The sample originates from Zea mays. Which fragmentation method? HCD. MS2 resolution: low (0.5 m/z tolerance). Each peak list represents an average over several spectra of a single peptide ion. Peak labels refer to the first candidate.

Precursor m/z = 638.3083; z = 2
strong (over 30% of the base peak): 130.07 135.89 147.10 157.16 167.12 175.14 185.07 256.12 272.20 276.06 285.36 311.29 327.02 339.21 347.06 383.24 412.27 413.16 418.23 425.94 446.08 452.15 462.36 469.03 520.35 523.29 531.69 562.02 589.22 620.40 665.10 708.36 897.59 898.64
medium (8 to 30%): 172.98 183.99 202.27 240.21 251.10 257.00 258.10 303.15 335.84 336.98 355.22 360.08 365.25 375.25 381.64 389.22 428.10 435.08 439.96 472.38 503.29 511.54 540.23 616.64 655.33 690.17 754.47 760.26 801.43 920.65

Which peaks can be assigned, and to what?
157.16 -> a2 or y1-H2O, 167.12 -> b2-H2O, 175.14 -> y1, 185.07 -> b2, 256.12 -> b3, 272.20 -> y2, 339.21 -> b4-H2O, 540.23 -> y6-H3PO4, 589.22 -> p-H3PO4++, 708.36 -> y8-H3PO4

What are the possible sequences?
SPATIAPAAGS[+79.9663]PR 0.95

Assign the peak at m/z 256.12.
You are looking at b3 at m/z 256.12, which corresponds to the first 3 residues (SPA), charge 1+.

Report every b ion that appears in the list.
b2 and b3.

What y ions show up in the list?
y1 and y2.